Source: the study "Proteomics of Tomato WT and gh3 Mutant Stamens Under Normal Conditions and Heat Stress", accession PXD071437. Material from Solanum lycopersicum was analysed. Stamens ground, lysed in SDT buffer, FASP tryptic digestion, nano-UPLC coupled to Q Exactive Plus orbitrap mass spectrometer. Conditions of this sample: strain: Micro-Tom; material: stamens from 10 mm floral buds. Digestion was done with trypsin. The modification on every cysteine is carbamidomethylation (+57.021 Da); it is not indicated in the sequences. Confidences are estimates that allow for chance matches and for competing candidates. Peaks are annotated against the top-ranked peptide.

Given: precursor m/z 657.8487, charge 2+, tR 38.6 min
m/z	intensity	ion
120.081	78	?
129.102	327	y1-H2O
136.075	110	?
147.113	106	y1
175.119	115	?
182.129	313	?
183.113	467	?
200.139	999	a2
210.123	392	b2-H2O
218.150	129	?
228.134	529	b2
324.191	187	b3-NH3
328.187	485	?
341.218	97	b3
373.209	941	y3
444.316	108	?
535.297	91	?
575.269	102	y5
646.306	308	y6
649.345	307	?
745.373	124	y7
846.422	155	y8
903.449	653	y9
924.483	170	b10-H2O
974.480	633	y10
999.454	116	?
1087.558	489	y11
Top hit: QVIAGTVASDPEK
How sure: 99%
Chemical formula: C56H95N15O21; Theoretical neutral mass: 1313.6827 Da; Cleavages seen: 9 of 12; From protein: Ubiquitin thioesterase OTU (LOC101248409, A0A3Q7HFD0); Residues: 37-49; Observed mass: 1313.683 Da; Stretches of unproven order: Q1-V2, S9-D10, P11-E12